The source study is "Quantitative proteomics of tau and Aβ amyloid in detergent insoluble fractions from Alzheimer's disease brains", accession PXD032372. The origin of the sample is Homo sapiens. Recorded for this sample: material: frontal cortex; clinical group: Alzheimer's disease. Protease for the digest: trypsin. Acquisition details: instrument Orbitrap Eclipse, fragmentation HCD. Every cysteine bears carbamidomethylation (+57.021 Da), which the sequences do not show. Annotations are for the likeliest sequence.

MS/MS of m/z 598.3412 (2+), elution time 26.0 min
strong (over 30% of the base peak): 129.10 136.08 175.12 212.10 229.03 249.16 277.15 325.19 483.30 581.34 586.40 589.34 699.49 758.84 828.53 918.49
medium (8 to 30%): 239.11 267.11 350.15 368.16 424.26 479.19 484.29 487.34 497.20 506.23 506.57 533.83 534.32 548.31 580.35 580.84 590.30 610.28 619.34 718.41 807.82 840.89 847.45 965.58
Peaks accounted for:
  175.12 y1
  487.34 y4
  586.40 y5
  699.49 y6
  828.53 y7
  965.58 y8
  483.30 y8^2
  533.83 y9^2
  368.16 b3
  497.20 b4
  610.28 b5
  350.15 b3-H2O
  479.19 b4-H2O
  589.34 parent-H2O^2
  239.11 internal TH
  267.11 internal HE
Candidate peptides:
* ETHEIVALKR, probability 0.99
Modified residues: none
Theoretical neutral mass: 1194.6721 Da
Error: -3.5 ppm
Explained intensity: 43%
Backbone bonds with an ion: 7 of 9
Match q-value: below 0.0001
Protein match: Cyclin-dependent kinase 5 (CDK5, Q00535)
Location: 25-34
Organism: Homo sapiens
Measured neutral mass: 1194.668 Da
Order taken from the database: A7-K9
Apparently also in the isolation window: YLAEVASGEKK/2 at m/z 597.82, with b2 277.15, y5 548.31, y6 619.34, y7 718.41, y8 847.45, y9 918.49